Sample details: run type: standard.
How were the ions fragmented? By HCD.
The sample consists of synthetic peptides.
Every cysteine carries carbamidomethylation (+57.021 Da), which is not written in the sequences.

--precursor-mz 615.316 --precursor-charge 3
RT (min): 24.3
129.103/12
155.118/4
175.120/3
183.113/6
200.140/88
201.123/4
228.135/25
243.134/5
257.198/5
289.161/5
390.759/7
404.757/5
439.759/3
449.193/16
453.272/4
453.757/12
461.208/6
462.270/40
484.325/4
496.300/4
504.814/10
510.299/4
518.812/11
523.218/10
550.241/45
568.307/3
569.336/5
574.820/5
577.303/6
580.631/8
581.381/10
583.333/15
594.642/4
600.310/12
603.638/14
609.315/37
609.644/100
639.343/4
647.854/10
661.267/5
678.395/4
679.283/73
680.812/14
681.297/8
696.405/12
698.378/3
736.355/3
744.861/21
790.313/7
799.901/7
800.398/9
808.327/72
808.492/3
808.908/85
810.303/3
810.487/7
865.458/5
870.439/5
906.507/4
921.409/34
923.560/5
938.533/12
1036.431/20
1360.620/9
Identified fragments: 175.120 [y1] | 200.140 [a2] | 228.135 [b2] | 243.134 [int LE] | 257.198 [int KK] | 289.161 [y2] | 404.757 [b7²⁺] | 449.193 [y3] | 453.757 [b8-NH3²⁺] | 461.208 [y7²⁺] | 462.270 [b8²⁺] | 484.325 [b4] | 510.299 [b9-NH3²⁺] | 518.812 [b9²⁺] | 550.241 [y4] | 574.820 [b10-NH3²⁺] | 577.303 [y14³⁺] | 581.381 [b5] | 583.333 [b10²⁺] | 609.315 [precursor-H2O³⁺] | 609.644 [precursor-NH3³⁺] | 639.343 [b11-NH3²⁺] | 647.854 [b11²⁺] | 661.267 [y5-H2O] | 678.395 [b6-NH3] | 679.283 [y5] | 680.812 [y11²⁺] | 698.378 [b12²⁺] | 744.861 [y12²⁺] | 790.313 [y6-H2O] | 799.901 [y13-H2O²⁺] | 800.398 [y13-NH3²⁺] | 808.327 [y6] | 808.908 [y13²⁺] | 865.458 [y14²⁺] | 906.507 [b8-NH3] | 921.409 [y7] | 1036.431 [y8] | 1360.620 [y11]
Suggested sequence: NIKKPNLDLEETCNR
Match probability: 99%
Next best: none close
Mods: only the fixed ones
Chemical formula: C76H130N24O27S
Theoretical neutral mass: 1842.9258 Da
Intensity explained: 83%
Cleavages seen: 13 of 14
Residues the ladder does not order: N6-L7